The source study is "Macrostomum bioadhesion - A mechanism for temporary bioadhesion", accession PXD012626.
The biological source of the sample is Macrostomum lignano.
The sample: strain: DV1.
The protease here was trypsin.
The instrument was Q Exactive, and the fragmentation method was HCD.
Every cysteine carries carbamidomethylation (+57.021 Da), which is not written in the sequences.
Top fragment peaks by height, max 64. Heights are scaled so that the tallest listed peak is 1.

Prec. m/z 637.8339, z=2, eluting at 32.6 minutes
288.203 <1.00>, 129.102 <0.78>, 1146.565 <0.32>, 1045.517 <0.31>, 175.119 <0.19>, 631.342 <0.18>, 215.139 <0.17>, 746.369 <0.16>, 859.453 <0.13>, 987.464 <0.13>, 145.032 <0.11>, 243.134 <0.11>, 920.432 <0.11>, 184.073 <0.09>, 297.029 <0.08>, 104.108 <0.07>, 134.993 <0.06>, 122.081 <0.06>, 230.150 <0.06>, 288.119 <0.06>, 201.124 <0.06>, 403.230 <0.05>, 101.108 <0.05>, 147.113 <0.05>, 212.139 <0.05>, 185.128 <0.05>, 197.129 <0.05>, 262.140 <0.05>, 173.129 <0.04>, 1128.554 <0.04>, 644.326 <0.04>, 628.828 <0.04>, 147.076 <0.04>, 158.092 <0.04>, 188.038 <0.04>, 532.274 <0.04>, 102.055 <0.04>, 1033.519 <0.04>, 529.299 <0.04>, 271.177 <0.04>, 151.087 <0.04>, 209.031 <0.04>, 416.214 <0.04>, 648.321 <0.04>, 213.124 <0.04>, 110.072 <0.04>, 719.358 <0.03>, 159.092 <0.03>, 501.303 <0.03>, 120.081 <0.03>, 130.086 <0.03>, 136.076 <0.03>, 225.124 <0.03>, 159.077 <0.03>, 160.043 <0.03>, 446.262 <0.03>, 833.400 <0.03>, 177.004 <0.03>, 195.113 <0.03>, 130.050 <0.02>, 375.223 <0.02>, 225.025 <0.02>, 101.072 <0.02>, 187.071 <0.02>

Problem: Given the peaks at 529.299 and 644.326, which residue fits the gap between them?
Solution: A residue mass of 115.027, that of aspartate (D), matches the observed gap of 115.027.

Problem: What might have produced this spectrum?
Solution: KTGEIDVEDLR 99%

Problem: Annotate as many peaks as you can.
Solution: a1+ at 101.11; imm(E) at 102.06; y1-NH3+ at 158.09; internal TG at 159.08; y1+ at 175.12; internal GE at 187.07; b2-H2O+ at 212.14; b2-NH3+ at 213.12; internal EI-CO at 215.14; internal EI-H2O at 225.12; b2+ at 230.15; internal EI at 243.13; y2-NH3+ at 271.18; internal TGE at 288.12; y2+ at 288.20; y3+ at 403.23; b4+ at 416.21; a5+ at 501.30; b5+ at 529.30; y4+ at 532.27; precursor-H2O++ at 628.83; y5+ at 631.34; b6+ at 644.33; y6+ at 746.37; y7+ at 859.45; b9+ at 987.46; y9+ at 1045.52; y10-H2O+ at 1128.55; y10+ at 1146.57